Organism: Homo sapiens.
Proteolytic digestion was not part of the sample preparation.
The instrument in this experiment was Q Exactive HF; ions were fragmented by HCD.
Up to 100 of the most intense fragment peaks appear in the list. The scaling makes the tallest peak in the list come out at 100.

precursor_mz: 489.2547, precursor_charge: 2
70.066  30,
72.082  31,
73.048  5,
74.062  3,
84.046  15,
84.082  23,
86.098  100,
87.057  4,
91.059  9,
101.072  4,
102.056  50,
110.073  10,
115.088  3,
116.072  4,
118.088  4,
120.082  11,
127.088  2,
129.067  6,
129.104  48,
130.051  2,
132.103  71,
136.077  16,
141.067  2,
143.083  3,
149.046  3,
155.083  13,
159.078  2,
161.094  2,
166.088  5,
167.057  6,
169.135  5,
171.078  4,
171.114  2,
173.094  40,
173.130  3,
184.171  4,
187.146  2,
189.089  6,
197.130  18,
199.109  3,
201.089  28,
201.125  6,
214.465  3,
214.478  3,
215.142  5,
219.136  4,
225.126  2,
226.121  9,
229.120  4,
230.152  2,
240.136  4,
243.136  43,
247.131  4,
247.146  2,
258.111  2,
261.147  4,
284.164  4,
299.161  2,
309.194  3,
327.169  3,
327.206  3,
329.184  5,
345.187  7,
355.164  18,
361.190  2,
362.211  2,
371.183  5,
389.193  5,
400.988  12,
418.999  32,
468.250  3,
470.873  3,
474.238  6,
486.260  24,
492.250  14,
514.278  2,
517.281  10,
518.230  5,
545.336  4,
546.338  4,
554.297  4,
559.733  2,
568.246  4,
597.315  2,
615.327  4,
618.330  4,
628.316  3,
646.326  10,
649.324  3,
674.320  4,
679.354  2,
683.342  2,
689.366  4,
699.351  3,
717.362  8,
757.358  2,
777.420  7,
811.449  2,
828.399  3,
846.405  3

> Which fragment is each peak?
70.066: P immonium; 84.046: E-H2O immonium; 84.082: K-NH3 immonium; 86.098: L/I immonium; 101.072: internal GA-CO; 102.056: E immonium; 127.088: internal PG-CO; 129.067: internal GA; 132.103: y1; 136.077: Y immonium; 155.083: internal PG; 173.094: a2; 201.089: b2; 226.121: internal PGA; 243.136: y2-H2O; 258.111: internal GAE; 261.147: y2; 329.184: b3; 355.164: internal PGAE; 468.250: y5-H2O; 474.238: b4-H2O; 486.260: y5; 492.250: b4; 618.330: a6; 628.316: b6-H2O; 646.326: b6; 649.324: y6; 689.366: a7; 699.351: b7-H2O; 717.362: b7; 777.420: y7; 828.399: b8-H2O; 846.405: b8

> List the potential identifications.
1. AEKYPGAEL | near certain, 99%

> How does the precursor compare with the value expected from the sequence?
The expected m/z is 489.2506, making the error +8.5 ppm.